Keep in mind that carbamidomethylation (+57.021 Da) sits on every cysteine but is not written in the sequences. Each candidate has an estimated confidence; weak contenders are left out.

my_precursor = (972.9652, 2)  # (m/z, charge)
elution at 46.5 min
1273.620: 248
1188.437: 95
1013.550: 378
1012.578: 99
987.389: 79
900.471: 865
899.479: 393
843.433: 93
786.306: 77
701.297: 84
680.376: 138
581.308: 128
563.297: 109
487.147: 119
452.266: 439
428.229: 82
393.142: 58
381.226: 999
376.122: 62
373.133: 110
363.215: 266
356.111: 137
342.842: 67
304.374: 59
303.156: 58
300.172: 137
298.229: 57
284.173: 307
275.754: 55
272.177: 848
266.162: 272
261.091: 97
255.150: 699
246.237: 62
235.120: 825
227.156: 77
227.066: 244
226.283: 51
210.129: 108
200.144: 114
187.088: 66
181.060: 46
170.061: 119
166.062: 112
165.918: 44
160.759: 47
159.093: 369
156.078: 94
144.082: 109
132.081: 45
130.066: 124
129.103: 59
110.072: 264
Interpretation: WIQDEMELGYVQ(+0.98)APHK
Probability correct: 0.99
Could also be: none close
PTMs: deamidation on Q12; Chemical formula: C88H129N21O27S; Intensity explained: 65%; Backbone bonds with an ion: 11 of 15; Order not fixed by the main ion series: W1-I2, D4-E5, M6-E7, H15-K16
Peak identities: 381.226 (y3), 900.471 (y8), 272.177 (a2), 235.120 (internal-PH), 452.266 (y4), 1013.550 (y9), 159.093 (immonium W), 284.173 (y2), 266.162 (y2-H2O), 363.215 (y3-H2O), 110.072 (immonium H), 1273.620 (y11), 680.376 (y6), 300.172 (b2), 581.308 (y5), 261.091 (internal-EM), 843.433 (y7), 428.229 (b3), 786.306 (b6-NH3), 376.122 (internal-DEM), 129.103 (y1-H2O)

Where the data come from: This one is from Homo sapiens. Digestion was done with trypsin. Fragmented using HCD.